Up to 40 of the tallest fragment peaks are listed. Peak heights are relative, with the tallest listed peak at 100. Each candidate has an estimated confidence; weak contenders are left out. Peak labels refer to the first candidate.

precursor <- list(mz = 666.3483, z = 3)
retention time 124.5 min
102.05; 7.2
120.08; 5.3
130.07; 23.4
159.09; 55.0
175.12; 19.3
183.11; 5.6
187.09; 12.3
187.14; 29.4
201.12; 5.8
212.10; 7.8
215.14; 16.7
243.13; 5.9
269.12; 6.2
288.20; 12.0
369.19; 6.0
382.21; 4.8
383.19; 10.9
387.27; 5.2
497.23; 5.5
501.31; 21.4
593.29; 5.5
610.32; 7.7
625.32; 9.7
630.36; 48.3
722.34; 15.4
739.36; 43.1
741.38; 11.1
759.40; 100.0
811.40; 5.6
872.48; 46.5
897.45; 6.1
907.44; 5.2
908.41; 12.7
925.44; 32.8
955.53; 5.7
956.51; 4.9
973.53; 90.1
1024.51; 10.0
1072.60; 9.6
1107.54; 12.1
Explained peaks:
  102.05 imm. E
  159.09 imm. W
  175.12 y(1)
  183.11 internal VT-H2O
  187.14 internal TL-CO
  201.12 internal VT
  212.10 b(2)
  215.14 internal TL
  243.13 internal LE
  269.12 b(3)
  288.20 y(2)
  382.21 b(4)
  383.19 internal PGID
  387.27 y(3)
  497.23 b(5)
  501.31 y(4)
  593.29 b(6)-NH3
  610.32 b(6)
  625.32 internal PGIDLE
  630.36 y(5)
  722.34 b(7)-NH3
  739.36 b(7)
  741.38 y(6)-H2O
  759.40 y(6)
  872.48 y(7)
  897.45 a(8)
  907.44 b(8)-H2O
  908.41 b(8)-NH3
  925.44 b(8)
  955.53 y(8)-H2O
  956.51 y(8)-NH3
  973.53 y(8)
  1024.51 b(9)
  1072.60 y(9)
  1107.54 b(10)-H2O
Possible peptides:
  NPGIDLEWVTLEENVLR	near certain
Elemental formula: C89H141N23O29
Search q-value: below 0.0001

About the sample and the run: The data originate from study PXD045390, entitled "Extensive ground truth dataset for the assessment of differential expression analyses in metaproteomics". Peptides were generated by digestion with trypsin. For these measurements the instrument was Orbitrap Exploris 480 and fragmentation was done by HCD.